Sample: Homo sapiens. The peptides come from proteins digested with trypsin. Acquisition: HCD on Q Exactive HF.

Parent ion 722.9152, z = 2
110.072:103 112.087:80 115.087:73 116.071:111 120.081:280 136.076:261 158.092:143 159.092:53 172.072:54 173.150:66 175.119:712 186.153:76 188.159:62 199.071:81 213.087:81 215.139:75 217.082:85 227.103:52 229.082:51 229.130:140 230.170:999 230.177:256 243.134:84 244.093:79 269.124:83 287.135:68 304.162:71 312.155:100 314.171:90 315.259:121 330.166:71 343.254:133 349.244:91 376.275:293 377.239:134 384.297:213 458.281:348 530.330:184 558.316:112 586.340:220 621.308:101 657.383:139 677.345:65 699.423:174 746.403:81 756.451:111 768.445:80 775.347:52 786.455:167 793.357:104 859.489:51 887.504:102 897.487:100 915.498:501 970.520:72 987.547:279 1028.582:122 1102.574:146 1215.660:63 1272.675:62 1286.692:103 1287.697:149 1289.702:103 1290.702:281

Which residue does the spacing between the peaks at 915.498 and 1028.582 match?
A residue mass of 113.084, that of leucine or isoleucine (L/I), matches the observed gap of 113.084.

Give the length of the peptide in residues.
Residue count: 10.

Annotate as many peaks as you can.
{"y1 +R": 175.12, "y2 +E": 304.16, "y4 +II": 530.33, "y6 +SE": 746.40, "y7 +L": 859.49, "y8 +Q": 987.55, "y9 +D": 1102.57, "b1 +(+229.16)-L": 343.25, "b2 +D": 458.28, "b3 +Q": 586.34, "b4 +L": 699.42, "b5 +S": 786.46, "b6 +E": 915.50, "b7 +I": 1028.58, "y1-NH3": 158.09, "y2-NH3": 287.14, "y8-NH3": 970.52, "b5-H2O": 768.45, "b6-H2O": 897.49, "a1": 315.26, "a6": 887.50, "LSE-H2O internal": 312.16, "LSE internal": 330.17, "imm. R-NH3": 112.09, "intact tag": 230.17}

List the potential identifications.
(+229.16)-LDQLSEIIER
ID confidence: 0.99